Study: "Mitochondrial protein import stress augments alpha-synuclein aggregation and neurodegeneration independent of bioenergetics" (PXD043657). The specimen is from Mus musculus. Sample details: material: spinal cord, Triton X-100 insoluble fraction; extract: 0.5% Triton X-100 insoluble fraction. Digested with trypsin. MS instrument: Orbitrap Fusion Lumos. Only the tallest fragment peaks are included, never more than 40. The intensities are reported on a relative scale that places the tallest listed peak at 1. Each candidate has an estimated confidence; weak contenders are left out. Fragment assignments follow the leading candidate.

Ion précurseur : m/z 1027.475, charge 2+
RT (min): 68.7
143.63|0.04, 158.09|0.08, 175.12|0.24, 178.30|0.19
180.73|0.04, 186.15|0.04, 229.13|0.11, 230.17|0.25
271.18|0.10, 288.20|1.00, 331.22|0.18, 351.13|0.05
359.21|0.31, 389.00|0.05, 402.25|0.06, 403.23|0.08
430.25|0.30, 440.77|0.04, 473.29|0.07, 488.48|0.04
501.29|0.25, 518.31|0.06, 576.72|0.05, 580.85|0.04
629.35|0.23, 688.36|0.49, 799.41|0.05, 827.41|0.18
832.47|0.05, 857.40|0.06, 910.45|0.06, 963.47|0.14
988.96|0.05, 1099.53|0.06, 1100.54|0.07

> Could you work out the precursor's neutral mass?
2052.935 Da = 2 × (m/z − 1.00728).

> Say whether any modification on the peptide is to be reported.
Yes, the following: a TMT 6/10/11-plex tag on the N-terminus, oxidation on M5 and oxidation on M7.

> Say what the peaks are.
y1 +R 175.12
y2 +L 288.20
y3 +D 403.23
y6 +GVE 688.36
b1 +(+229.16)-E 359.21
b2 +A 430.25
b3 +A 501.29
b4 +Q 629.35
y1-NH3 158.09
y2-NH3 271.18
y10-CH4SO 1099.53
b6-CH4SO 827.41
a1 331.22
a2 402.25
a3 473.29
whole tag 230.17
y10-CH4SO isotope 1100.54

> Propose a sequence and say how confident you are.
#1 (+229.16)-EAAQM(+15.99)DM(+15.99)VNDGVEDLR (99%)